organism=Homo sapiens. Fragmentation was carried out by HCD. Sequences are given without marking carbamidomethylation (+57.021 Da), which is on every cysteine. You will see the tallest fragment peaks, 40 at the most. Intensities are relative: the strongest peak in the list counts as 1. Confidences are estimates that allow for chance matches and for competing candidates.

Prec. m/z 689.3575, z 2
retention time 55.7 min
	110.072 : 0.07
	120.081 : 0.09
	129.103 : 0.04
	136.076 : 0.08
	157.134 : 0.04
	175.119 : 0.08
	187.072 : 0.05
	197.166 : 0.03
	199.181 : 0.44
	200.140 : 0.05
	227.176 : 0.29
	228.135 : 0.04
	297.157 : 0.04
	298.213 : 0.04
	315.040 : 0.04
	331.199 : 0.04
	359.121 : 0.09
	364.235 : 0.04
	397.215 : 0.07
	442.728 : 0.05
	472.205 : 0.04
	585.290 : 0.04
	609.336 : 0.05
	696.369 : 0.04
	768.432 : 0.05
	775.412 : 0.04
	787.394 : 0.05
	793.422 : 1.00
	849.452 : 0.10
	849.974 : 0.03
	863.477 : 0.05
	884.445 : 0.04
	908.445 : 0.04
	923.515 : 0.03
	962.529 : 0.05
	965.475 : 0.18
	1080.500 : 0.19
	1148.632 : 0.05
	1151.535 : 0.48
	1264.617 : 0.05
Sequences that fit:
#1 ILADGDPSSFLSR (99%)
Molecular formula: C60H96N16O21 | Calculated monoisotopic mass: 1376.6936 Da | Mass error: +5.0 ppm | Protein's organism: Homo sapiens | Observed mass: 1376.700 Da
Assignments: 120.081 imm F, 175.119 y1, 187.072 internal-AD, 199.181 a2, 227.176 b2, 298.213 b3, 359.121 internal-ADGD, 397.215 y7^2, 585.290 b6, 609.336 y5, 696.369 y6, 775.412 y7-H2O, 793.422 y7, 908.445 y8, 965.475 y9, 1080.500 y10, 1151.535 y11, 1264.617 y12